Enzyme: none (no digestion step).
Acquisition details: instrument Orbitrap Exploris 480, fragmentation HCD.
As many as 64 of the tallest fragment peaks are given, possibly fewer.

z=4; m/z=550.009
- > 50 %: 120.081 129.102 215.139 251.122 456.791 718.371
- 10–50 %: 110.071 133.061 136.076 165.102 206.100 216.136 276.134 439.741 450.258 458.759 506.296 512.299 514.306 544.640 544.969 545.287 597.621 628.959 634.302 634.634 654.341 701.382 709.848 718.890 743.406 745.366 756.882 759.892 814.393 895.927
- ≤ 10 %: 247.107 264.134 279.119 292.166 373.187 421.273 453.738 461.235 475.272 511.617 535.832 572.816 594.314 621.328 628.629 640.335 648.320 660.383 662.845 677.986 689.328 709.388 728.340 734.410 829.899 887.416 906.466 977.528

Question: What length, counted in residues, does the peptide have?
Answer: 19 residues.

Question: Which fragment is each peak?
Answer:
110.07 → H immonium
120.08 → F immonium
133.06 → y1
136.08 → Y immonium
251.12 → a2
279.12 → b2
461.24 → y4
594.31 → y11(2+)
597.62 → y16(3+)
662.85 → y12(2+)
689.33 → y18(3+)
718.37 → y7
756.88 → y14(2+)
814.39 → y15(2+)
887.42 → y16-NH3(2+)
895.93 → y16(2+)

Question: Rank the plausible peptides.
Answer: MFQYDSTHGKFHGTVKAEN, probability 99%

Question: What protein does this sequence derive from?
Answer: Glyceraldehyde-3-phosphate dehydrogenase (GAPDH, P04406, Homo sapiens), residues 46 to 64.

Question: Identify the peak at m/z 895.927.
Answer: The peak at m/z 895.927 is assigned to y16(2+), which represents the last 16 residues (YDSTHGKFHGTVKAEN), charge 2+.

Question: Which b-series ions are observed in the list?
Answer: b2.